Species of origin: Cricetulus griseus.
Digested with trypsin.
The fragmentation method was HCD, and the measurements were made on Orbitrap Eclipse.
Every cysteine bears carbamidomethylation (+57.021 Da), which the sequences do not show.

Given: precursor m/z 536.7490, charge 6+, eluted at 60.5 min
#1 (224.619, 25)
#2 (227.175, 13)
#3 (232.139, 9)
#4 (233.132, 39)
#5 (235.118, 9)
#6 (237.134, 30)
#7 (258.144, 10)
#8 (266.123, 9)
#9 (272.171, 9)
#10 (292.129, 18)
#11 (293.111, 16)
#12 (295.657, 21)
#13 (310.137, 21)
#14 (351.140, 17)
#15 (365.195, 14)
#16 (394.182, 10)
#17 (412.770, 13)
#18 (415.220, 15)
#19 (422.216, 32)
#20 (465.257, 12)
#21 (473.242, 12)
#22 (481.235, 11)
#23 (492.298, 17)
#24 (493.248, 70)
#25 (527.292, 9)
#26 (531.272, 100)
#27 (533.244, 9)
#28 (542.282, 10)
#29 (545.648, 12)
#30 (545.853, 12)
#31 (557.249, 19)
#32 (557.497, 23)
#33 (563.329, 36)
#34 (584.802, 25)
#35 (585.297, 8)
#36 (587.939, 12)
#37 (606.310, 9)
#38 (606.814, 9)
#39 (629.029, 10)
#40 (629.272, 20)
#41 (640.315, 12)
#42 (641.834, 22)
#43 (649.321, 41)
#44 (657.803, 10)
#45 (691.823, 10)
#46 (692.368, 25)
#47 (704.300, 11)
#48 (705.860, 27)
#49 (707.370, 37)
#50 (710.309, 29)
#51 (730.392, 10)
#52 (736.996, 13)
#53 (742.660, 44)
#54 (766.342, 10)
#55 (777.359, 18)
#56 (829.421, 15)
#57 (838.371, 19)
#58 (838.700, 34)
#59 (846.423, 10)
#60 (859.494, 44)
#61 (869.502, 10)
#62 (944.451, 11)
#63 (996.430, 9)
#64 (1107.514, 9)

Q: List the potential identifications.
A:
1. VHQGAPLSEAPHDDAHGNFQYDHEAFLGR (confident, 99%)

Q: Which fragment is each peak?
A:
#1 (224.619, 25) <?>
#2 (227.175, 13) <?>
#3 (232.139, 9) <y2+>
#4 (233.132, 39) <?>
#5 (235.118, 9) <?>
#6 (237.134, 30) <b2+>
#7 (258.144, 10) <?>
#8 (266.123, 9) <AHG internal>
#9 (272.171, 9) <?>
#10 (292.129, 18) <?>
#11 (293.111, 16) <?>
#12 (295.657, 21) <b6++>
#13 (310.137, 21) <?>
#14 (351.140, 17) <?>
#15 (365.195, 14) <b3+>
#16 (394.182, 10) <HQGA internal>
#17 (412.770, 13) <?>
#18 (415.220, 15) <y7++>
#19 (422.216, 32) <b4+>
#20 (465.257, 12) <a5+>
#21 (473.242, 12) <?>
#22 (481.235, 11) <?>
#23 (492.298, 17) <y4+>
#24 (493.248, 70) <b5+>
#25 (527.292, 9) <?>
#26 (531.272, 100) <?>
#27 (533.244, 9) <?>
#28 (542.282, 10) <?>
#29 (545.648, 12) <?>
#30 (545.853, 12) <?>
#31 (557.249, 19) <?>
#32 (557.497, 23) <?>
#33 (563.329, 36) <y5+>
#34 (584.802, 25) <?>
#35 (585.297, 8) <?>
#36 (587.939, 12) <y15+++>
#37 (606.310, 9) <?>
#38 (606.814, 9) <?>
#39 (629.029, 10) <?>
#40 (629.272, 20) <?>
#41 (640.315, 12) <?>
#42 (641.834, 22) <?>
#43 (649.321, 41) <?>
#44 (657.803, 10) <?>
#45 (691.823, 10) <y11++>
#46 (692.368, 25) <y6+>
#47 (704.300, 11) <?>
#48 (705.860, 27) <?>
#49 (707.370, 37) <?>
#50 (710.309, 29) <y18+++>
#51 (730.392, 10) <?>
#52 (736.996, 13) <?>
#53 (742.660, 44) <y19+++>
#54 (766.342, 10) <y20+++>
#55 (777.359, 18) <y13++>
#56 (829.421, 15) <y7+>
#57 (838.371, 19) <y22+++>
#58 (838.700, 34) <y22+++ M+1>
#59 (846.423, 10) <?>
#60 (859.494, 44) <?>
#61 (869.502, 10) <?>
#62 (944.451, 11) <y8+>
#63 (996.430, 9) <y17++>
#64 (1107.514, 9) <y9+>

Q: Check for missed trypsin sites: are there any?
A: It has none.

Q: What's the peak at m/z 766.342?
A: The peak at m/z 766.342 is assigned to y20+++, which represents the last 20 residues (APHDDAHGNFQYDHEAFLGR), charge 3+.

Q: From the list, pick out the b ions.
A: b2, b3, b4, b5 and b6.

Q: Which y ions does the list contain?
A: y2, y4, y5, y6, y7, y8, y9, y11, y13, y15, y17, y18, y19, y20 and y22.